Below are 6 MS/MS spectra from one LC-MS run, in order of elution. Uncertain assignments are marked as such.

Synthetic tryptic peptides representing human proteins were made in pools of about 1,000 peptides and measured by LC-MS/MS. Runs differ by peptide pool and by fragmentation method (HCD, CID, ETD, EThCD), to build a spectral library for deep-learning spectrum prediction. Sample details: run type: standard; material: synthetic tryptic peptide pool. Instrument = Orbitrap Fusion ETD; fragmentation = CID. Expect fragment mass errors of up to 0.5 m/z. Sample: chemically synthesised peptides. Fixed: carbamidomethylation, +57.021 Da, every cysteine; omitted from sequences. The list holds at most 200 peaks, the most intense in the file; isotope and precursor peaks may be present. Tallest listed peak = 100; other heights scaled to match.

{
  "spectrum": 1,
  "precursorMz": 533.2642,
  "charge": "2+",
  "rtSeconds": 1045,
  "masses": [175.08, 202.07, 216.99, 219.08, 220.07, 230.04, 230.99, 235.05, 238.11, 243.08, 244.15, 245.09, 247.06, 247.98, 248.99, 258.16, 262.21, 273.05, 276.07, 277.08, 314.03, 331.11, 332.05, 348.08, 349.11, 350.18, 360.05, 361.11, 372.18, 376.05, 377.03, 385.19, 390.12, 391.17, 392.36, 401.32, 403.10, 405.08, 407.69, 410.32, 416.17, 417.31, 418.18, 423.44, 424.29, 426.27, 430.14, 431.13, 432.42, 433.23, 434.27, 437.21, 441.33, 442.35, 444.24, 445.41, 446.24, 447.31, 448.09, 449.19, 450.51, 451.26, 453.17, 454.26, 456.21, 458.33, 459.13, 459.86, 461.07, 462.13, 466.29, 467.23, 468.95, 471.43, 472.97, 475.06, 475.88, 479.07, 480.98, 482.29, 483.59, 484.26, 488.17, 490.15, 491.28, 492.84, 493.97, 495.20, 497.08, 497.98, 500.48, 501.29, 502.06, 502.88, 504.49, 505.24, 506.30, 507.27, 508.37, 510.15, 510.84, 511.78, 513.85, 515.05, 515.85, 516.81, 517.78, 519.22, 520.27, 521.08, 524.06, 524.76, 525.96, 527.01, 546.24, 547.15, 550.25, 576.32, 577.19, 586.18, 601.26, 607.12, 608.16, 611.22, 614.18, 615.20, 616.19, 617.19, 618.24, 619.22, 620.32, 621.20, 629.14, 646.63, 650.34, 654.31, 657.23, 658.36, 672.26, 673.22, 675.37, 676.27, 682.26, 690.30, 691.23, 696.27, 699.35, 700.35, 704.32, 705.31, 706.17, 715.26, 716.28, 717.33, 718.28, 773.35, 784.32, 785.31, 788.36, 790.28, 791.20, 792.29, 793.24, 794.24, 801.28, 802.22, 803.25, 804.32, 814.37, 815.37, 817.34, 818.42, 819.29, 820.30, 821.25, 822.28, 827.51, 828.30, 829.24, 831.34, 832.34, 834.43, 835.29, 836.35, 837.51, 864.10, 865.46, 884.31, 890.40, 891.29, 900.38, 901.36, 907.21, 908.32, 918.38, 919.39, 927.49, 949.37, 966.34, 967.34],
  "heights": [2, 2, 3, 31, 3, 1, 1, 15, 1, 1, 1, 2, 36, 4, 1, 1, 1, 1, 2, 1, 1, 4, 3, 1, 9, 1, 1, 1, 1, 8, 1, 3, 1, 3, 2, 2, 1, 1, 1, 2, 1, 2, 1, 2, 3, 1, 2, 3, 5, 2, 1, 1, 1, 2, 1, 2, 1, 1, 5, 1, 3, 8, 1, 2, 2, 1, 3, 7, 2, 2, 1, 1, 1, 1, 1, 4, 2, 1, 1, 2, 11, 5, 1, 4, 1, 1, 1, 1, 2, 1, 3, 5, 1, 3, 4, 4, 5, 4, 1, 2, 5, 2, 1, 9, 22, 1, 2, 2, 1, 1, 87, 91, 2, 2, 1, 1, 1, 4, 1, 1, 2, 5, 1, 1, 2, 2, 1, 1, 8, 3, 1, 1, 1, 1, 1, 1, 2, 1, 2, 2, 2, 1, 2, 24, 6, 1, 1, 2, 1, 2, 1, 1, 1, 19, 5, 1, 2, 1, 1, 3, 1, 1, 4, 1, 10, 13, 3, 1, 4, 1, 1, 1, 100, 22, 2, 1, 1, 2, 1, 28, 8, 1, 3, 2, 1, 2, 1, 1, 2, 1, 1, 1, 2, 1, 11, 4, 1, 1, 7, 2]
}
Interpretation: VFENKVNSE 99%
Modifications: none | Formula: C46H72N12O17 | Measured neutral mass: 1064.514 Da
Peaks accounted for:
216.99,y2-H2O
219.08,a2
235.05,y2
247.06,b2
331.11,y3-H2O
349.11,y3
350.18,y3 iso1
376.05,b3
377.03,b3 iso1
430.14,y4-H2O
431.13,y4-NH3
448.09,y4
449.19,y4 iso1
483.59,y8(2+)
490.15,b4
491.28,b4 iso1
524.06,precursor-H2O(2+)
601.26,b5-NH3
618.24,b5
619.22,b5 iso1
673.22,y6-NH3
690.30,y6
691.23,y6 iso1
717.33,b6
718.28,b6 iso1
801.28,y7-H2O
802.22,y7-NH3
803.25,y7-NH3 iso1
814.37,b7-NH3
815.37,b7-NH3 iso1
819.29,y7
820.30,y7 iso1
831.34,b7
832.34,b7 iso1
918.38,b8
919.39,b8 iso1
966.34,y8
967.34,y8 iso1

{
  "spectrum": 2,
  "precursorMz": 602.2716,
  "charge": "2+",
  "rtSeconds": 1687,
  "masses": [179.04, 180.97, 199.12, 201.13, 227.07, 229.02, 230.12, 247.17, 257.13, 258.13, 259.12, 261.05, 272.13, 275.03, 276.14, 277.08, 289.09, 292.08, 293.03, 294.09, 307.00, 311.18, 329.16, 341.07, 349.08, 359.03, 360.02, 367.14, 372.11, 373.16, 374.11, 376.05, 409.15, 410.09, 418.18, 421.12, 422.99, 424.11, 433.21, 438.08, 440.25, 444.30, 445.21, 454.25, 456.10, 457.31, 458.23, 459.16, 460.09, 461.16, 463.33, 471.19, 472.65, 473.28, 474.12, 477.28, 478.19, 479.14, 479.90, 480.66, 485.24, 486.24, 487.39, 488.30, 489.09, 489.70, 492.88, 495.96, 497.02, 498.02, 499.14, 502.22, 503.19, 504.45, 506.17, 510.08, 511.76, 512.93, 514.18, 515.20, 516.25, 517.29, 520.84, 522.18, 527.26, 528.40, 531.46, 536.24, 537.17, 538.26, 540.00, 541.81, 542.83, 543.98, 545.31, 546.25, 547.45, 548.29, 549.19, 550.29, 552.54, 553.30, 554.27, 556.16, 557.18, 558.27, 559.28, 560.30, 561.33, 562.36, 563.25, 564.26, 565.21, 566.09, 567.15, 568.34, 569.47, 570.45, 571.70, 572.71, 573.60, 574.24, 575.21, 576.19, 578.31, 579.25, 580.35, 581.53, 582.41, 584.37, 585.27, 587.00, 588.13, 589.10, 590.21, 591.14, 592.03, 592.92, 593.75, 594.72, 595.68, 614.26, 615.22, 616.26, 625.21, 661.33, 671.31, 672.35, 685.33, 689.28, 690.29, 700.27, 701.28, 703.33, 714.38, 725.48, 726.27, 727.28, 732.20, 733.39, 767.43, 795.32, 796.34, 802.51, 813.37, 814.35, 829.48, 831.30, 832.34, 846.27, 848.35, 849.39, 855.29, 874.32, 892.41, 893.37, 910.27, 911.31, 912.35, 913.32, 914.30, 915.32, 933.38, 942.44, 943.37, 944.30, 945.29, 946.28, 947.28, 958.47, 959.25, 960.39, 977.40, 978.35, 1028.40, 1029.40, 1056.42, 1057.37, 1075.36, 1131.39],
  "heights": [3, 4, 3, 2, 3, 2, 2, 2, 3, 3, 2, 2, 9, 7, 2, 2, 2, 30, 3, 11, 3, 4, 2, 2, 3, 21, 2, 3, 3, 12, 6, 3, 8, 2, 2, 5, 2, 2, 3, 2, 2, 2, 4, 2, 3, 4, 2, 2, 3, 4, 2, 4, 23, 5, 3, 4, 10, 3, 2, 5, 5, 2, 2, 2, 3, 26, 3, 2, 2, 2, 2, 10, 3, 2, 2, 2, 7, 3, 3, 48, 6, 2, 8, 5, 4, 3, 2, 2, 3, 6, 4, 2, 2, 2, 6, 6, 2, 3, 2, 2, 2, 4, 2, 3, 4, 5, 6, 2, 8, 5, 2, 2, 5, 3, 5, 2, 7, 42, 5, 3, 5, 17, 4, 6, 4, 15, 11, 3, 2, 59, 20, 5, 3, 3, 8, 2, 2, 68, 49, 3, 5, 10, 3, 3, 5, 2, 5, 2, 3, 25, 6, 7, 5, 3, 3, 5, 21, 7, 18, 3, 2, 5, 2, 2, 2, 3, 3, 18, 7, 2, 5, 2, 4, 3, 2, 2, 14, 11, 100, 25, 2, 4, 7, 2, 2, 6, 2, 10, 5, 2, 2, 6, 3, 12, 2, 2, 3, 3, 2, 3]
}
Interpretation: YQGEFGLN(deam)M(ox)K 99%
Modifications: deamidation on N8 and oxidation on M9 | Formula: C53H78N12O18S | Measured neutral mass: 1202.529 Da
Peaks accounted for:
275.03,b2-NH3
292.08,b2
294.09,y2
349.08,b3
409.15,y3
410.09,y3 iso1
460.09,b4-H2O
461.16,b4-NH3
478.19,b4
479.14,b4 iso1
520.84,y9(2+)
522.18,y4
579.25,y5
592.92,precursor-H2O(2+)
625.21,b5
726.27,y6
727.28,y6 iso1
795.32,b7
796.34,b7 iso1
855.29,y7
910.27,b8
912.35,y8
913.32,y8 iso1
1057.37,b9

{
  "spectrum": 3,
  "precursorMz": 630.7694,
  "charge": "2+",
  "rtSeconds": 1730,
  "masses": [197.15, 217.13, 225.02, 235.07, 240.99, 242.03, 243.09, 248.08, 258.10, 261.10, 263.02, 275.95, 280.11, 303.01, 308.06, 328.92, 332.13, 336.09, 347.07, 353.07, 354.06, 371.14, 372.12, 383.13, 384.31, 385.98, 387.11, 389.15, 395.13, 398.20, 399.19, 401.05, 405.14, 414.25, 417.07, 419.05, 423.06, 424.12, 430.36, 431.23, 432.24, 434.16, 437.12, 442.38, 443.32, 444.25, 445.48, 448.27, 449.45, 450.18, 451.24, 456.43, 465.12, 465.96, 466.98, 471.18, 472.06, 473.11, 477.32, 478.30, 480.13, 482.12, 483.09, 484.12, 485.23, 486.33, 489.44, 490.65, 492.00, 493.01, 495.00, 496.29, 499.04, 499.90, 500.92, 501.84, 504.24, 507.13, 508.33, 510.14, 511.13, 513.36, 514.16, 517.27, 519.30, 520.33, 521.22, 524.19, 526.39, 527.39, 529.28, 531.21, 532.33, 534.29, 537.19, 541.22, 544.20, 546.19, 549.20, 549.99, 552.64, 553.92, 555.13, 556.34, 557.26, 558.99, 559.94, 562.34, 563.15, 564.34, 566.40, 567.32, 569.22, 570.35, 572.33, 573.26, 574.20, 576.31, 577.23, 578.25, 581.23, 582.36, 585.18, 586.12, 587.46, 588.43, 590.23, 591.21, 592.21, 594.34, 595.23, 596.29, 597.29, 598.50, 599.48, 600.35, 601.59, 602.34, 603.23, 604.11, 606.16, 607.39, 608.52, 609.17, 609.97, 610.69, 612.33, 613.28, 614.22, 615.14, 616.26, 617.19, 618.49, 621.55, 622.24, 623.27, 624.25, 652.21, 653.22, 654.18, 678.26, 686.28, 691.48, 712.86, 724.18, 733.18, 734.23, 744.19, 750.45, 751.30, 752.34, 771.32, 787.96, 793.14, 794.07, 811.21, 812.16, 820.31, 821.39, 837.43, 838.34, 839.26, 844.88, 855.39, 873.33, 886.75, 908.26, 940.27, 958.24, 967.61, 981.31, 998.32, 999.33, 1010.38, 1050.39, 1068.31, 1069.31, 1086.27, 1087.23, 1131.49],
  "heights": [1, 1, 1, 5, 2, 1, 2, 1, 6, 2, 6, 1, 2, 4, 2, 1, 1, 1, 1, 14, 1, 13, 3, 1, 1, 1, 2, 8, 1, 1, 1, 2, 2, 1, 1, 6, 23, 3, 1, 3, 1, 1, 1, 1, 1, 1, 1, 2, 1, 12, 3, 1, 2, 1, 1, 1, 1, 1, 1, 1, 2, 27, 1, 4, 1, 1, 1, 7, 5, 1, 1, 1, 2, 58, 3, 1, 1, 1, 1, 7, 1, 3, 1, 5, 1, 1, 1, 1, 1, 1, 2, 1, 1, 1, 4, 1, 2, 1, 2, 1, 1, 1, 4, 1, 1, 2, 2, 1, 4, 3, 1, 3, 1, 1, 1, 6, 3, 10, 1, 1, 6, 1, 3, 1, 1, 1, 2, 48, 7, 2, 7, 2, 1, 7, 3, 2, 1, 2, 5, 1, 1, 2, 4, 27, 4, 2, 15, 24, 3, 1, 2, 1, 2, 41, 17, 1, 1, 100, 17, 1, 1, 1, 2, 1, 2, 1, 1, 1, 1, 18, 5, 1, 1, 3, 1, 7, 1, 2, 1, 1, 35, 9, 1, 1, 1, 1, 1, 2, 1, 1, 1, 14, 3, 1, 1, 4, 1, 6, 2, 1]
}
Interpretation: DFCSVN(deam)SFQR 99%
Modifications: deamidation on N6 | Formula: C53H77N15O19S | Measured neutral mass: 1259.524 Da
Peaks accounted for:
235.07,a2
263.02,b2
423.06,b3
424.12,b3 iso1
450.18,y3
451.24,y3 iso1
482.12,a4
492.00,b4-H2O
493.01,b4-H2O iso1
499.90,y8(2+)
510.14,b4
511.13,b4 iso1
537.19,y4
573.26,y9(2+)
581.23,a5
591.21,b5-H2O
592.21,b5-H2O iso1
609.17,b5
609.97,b5 iso1
621.55,precursor-H2O(2+)
652.21,y5
653.22,y5 iso1
751.30,y6
752.34,y6 iso1
793.14,b7-H2O
794.07,b7-H2O iso1
811.21,b7
812.16,b7 iso1
820.31,y7-H2O
821.39,y7-H2O iso1
838.34,y7
839.26,y7 iso1
940.27,b8-H2O
998.32,y8
999.33,y8 iso1
1068.31,b9-H2O
1086.27,b9
1087.23,b9 iso1

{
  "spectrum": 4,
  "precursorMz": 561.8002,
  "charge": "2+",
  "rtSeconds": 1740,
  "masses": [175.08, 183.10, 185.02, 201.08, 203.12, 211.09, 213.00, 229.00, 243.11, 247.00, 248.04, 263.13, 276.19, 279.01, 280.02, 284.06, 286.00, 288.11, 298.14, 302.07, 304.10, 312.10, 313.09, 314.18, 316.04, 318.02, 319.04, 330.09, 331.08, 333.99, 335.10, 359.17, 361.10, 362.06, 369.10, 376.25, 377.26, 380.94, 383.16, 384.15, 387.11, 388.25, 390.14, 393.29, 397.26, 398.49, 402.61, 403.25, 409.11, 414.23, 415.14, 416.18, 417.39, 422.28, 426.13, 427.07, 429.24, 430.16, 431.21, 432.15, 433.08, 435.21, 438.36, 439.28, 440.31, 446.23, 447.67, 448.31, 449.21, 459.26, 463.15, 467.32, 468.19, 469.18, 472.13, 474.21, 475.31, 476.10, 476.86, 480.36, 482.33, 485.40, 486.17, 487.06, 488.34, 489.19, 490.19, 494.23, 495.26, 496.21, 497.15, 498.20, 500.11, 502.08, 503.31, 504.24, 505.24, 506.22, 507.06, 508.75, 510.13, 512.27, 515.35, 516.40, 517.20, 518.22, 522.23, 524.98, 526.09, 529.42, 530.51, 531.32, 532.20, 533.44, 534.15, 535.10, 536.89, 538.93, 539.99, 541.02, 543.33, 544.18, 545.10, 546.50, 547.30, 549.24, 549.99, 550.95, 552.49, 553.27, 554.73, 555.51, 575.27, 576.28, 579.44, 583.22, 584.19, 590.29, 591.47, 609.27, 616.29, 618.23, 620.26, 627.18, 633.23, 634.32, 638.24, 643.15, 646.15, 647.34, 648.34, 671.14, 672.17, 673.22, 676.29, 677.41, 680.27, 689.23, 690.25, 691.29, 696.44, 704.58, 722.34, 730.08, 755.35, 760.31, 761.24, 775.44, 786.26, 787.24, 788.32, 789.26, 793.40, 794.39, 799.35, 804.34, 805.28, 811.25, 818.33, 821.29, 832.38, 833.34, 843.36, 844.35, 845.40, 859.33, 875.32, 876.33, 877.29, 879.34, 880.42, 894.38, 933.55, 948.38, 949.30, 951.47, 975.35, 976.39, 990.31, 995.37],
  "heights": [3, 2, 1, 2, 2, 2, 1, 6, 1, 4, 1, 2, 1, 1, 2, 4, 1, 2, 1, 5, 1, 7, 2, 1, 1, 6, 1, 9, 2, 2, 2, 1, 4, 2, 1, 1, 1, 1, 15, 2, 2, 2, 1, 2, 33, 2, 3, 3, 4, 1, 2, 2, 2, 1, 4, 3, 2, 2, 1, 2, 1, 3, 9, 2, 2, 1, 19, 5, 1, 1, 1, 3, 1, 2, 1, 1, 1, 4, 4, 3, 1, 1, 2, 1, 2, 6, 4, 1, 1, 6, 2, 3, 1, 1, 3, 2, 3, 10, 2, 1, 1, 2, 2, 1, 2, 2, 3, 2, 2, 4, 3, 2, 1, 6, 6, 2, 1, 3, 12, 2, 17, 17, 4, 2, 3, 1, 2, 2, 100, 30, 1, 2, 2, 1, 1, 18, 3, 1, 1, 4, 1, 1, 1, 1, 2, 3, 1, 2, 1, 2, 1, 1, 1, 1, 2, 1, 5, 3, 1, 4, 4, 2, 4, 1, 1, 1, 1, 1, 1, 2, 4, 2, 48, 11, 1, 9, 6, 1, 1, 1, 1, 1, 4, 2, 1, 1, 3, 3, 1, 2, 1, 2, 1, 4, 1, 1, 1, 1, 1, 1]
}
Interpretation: (ac)-GETPISIAHR 85%
Modifications: acetylation on the N-terminus | Formula: C48H79N15O16 | Measured neutral mass: 1121.586 Da
Peaks accounted for:
175.08,y1
229.00,b2
302.07,a3
330.09,b3
383.16,y3
384.15,y3 iso1
397.26,y7(2+)
409.11,b4-H2O
447.67,y8(2+)
496.21,y4
497.15,y4 iso1
522.23,b5-H2O
552.49,precursor-H2O(2+)
583.22,y5
584.19,y5 iso1
609.27,b6-H2O
696.44,y6
722.34,b7-H2O
793.40,y7
794.39,y7 iso1
894.38,y8
948.38,b9
949.30,b9 iso1

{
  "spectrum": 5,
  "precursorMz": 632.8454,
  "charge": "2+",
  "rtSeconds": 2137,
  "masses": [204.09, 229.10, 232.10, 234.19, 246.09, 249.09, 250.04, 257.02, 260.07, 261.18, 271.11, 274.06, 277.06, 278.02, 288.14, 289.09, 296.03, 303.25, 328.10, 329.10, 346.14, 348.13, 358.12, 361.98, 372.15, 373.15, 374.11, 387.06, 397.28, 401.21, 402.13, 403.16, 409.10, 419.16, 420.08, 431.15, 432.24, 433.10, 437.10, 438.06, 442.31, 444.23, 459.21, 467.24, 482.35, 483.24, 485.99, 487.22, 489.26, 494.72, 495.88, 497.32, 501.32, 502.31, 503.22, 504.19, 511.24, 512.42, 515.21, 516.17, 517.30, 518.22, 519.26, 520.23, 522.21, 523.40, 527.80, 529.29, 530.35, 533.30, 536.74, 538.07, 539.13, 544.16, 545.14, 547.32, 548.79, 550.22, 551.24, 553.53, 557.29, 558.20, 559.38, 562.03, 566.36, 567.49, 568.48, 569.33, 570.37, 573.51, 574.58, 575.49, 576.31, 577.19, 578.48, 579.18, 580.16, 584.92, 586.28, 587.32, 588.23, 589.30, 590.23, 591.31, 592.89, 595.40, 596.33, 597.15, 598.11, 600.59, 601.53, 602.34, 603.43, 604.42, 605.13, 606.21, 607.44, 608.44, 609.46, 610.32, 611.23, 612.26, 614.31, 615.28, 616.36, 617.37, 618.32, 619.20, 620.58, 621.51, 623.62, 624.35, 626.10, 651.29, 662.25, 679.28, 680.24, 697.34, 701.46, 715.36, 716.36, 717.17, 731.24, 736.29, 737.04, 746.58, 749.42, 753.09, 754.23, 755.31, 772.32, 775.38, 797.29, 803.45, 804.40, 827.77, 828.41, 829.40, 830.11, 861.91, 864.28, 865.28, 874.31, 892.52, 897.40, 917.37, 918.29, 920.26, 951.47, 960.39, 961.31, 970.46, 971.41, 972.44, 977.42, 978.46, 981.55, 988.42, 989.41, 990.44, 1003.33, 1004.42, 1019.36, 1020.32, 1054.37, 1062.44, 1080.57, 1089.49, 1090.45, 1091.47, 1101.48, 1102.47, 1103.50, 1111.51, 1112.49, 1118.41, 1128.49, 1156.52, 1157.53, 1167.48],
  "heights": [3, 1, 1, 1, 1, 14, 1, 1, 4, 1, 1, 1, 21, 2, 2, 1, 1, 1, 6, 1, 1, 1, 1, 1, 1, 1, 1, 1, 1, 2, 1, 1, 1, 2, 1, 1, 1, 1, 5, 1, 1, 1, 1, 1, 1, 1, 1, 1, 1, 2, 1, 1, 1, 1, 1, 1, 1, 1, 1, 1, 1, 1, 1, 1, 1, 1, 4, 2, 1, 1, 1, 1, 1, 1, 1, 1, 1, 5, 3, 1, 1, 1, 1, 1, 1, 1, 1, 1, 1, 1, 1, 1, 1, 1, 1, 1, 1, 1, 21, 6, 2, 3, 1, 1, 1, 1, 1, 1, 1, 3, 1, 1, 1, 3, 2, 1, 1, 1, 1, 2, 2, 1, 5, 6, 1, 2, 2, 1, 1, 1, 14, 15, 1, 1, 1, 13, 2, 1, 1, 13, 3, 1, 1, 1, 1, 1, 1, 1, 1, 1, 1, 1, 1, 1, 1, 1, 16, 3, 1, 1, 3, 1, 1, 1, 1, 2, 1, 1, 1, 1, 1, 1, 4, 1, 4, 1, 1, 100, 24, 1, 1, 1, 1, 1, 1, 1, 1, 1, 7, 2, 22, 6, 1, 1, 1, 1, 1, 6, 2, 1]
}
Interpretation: (+26)-HICLEGQLIR 75%
Measured neutral mass: 1263.676 Da
Peaks accounted for:
249.09,a2
260.07,b2-NH3
277.06,b2
401.21,y3
402.13,y3 iso1
437.10,b3
438.06,b3 iso1
529.29,y4
530.35,y4 iso1
550.22,b4
586.28,y5
587.32,y5 iso1
623.62,precursor-H2O(2+)
679.28,b5
680.24,b5 iso1
715.36,y6
716.36,y6 iso1
828.41,y7
829.40,y7 iso1
864.28,b7
865.28,b7 iso1
971.41,y8-NH3
972.44,y8-NH3 iso1
977.42,b8
978.46,b8 iso1
988.42,y8
989.41,y8 iso1
1090.45,b9
1091.47,b9 iso1
1101.48,y9
1102.47,y9 iso1

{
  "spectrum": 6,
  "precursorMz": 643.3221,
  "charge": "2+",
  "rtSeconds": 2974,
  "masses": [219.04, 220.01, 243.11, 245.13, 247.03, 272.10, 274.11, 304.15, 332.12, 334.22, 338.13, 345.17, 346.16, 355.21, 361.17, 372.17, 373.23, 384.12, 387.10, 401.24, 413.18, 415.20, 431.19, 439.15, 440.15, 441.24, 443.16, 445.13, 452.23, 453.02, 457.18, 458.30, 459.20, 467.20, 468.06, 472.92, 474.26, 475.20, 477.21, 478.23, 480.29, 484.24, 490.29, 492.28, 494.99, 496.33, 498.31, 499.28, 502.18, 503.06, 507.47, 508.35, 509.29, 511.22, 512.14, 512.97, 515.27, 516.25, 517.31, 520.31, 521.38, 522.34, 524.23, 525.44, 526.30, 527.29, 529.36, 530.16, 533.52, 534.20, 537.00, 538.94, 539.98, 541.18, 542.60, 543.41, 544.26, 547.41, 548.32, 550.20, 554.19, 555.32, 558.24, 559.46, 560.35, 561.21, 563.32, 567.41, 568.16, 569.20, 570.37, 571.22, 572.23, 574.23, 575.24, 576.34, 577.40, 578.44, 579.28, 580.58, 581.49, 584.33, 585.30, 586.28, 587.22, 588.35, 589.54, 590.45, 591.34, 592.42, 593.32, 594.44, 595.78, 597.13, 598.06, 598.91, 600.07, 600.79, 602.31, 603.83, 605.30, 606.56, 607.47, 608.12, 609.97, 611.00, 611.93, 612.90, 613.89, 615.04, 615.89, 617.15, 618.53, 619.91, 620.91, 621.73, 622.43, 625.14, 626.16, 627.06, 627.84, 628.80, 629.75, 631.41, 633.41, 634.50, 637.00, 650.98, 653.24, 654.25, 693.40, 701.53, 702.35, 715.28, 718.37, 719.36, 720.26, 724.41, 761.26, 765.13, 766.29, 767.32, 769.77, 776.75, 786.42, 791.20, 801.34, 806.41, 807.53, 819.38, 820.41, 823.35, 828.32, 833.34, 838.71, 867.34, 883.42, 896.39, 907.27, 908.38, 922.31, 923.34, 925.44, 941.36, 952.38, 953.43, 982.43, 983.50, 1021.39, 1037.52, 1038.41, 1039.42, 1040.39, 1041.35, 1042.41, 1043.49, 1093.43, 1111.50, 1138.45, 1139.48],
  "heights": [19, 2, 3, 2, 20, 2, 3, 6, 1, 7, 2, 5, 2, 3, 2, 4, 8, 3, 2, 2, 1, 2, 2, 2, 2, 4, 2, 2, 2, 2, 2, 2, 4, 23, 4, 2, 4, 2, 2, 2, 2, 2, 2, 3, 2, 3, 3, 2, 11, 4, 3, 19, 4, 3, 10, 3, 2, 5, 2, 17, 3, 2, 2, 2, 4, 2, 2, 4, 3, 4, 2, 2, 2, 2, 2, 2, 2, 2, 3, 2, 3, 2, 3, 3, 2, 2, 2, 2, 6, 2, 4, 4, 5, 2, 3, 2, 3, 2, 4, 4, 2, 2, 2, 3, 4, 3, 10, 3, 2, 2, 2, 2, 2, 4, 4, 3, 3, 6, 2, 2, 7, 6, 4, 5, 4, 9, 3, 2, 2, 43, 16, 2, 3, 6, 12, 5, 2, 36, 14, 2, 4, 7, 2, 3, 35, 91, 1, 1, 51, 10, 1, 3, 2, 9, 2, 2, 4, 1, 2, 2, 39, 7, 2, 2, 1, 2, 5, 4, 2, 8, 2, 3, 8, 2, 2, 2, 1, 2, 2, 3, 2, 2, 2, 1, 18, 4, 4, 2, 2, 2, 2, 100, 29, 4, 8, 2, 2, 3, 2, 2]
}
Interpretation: FVSWLWYER 99%
Modifications: none | Formula: C65H84N14O14 | Measured neutral mass: 1284.630 Da
Peaks accounted for:
219.04,a2
247.03,b2
304.15,y2
467.20,y3
468.06,y3 iso1
502.18,b4-H2O
503.06,b4-H2O iso1
520.31,y7(2+) or b4
633.41,b5
634.50,precursor-H2O(2+)
653.24,y4
654.25,y4 iso1
766.29,y5
767.32,y5 iso1
801.34,b6-H2O
819.38,b6
820.41,b6 iso1
952.38,y6
953.43,y6 iso1
982.43,b7
983.50,b7 iso1
1021.39,y7-H2O
1039.42,y7
1040.39,y7 iso1
1111.50,b8